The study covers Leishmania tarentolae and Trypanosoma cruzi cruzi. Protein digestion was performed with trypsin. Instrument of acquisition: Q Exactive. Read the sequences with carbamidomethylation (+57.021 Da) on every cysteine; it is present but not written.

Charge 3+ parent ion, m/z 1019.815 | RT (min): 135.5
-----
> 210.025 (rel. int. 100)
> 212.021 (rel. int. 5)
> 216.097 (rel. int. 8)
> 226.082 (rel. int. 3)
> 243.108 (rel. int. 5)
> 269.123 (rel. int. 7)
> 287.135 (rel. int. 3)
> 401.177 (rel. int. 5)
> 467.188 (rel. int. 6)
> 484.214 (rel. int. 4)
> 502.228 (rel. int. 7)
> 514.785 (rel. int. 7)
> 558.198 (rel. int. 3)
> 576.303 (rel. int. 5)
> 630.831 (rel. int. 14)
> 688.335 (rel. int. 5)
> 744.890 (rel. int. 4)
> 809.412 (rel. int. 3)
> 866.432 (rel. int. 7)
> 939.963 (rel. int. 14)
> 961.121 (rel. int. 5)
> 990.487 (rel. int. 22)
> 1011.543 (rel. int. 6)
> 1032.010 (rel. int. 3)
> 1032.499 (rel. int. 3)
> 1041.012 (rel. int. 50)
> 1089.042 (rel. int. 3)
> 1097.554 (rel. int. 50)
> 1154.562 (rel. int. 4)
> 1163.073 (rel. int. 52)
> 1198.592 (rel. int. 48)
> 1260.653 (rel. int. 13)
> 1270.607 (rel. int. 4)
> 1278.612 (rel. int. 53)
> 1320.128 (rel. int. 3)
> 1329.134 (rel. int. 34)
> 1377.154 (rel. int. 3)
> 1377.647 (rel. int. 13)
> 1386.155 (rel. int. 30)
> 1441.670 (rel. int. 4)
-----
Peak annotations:
576.303 → y4
514.785 → y8 2+
1260.653 → y10
630.831 → y10 2+
744.890 → y12 2+
809.412 → y13 2+
866.432 → y14 2+
939.963 → y15 2+
990.487 → y16 2+
1041.012 → y17 2+
1097.554 → y18 2+
1163.073 → y19 2+
1198.592 → y20 2+
1278.612 → y21 2+
1329.134 → y22 2+
1386.155 → y23 2+
287.135 → b3
401.177 → b4
502.228 → b5
1011.543 → y8-NH3
1032.010 → y17-H2O 2+
1032.499 → y17-NH3 2+
1089.042 → y18-NH3 2+
1154.562 → y19-NH3 2+
1320.128 → y22-H2O 2+
1377.154 → y23-H2O 2+
1377.647 → y23-NH3 2+
1441.670 → y24-NH3 2+
269.123 → b3-H2O
484.214 → b5-H2O
216.097 → int. SQ
243.108 → int. QN
Peptide matches: {"ASQNTCAMLTTFNEIDMTPLIEMRNR": 0.99}
Formula: C126H209N37O43S4; Bond coverage: 15 of 25; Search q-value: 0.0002; Precursor neutral mass: 3056.423 Da; Residues the ladder does not order: A1-Q3, I15-D16, M17-T18, P19-E22, M23-R26